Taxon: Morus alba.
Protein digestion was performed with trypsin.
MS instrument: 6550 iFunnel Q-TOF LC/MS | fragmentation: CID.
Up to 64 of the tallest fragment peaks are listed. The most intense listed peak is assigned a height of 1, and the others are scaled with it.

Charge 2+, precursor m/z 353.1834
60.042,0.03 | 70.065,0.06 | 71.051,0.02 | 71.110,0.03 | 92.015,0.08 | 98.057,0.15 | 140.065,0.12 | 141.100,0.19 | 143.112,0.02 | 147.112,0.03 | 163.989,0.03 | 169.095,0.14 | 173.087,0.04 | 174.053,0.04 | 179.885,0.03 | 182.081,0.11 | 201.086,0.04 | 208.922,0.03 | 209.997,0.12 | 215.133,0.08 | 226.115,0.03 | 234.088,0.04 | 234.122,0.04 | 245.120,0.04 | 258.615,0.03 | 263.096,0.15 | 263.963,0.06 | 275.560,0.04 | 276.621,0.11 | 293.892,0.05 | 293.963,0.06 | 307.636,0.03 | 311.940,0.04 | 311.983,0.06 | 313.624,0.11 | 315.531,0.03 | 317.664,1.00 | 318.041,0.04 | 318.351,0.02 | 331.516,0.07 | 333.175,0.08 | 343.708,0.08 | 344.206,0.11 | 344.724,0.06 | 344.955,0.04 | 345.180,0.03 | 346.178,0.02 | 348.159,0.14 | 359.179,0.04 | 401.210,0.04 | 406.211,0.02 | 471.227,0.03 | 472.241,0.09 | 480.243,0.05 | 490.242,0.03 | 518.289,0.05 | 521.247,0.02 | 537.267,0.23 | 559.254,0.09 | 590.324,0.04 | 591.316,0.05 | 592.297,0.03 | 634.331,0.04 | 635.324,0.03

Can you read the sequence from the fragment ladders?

The precursor appears at m/z 353.1834 with charge 2+; its neutral mass is 704.352 Da.

Here is the y series, read from the C-terminus and starting from water plus a proton (19.018):
y1 147.112: +128.094 = K
y 333.175: +186.063 = possibly W, or A + D, or E + G (order not shown)
y 480.243: +147.068 = F
y 537.267: +57.024 = G
y 634.331: +97.064 = P
Last y ion to MH+: 71.03 = A

Starting from a proton (1.007), the b series reads from the N-terminus:
b2 169.095: +168.088 = possibly A + P (order not shown)
b3 226.115: +57.020 = G
b 559.254: +333.139 = possibly F + W (order not shown)
Delta (MH+ - H2O - last b): 128.09 = K

Partial sequence: APGF[186.063]K.

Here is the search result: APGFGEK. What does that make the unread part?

186.063 = GE (calculated 186.064)
Total: 704.349 Da calculated, 704.352 Da from the precursor.

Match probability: 0.95
Peak identities: 70.065: imm. P, 141.100: a2, 147.112: y1, 169.095: b2, 226.115: b3, 317.664: y6 2+, 333.175: y3, 480.243: y4, 537.267: y5, 559.254: b6, 634.331: y6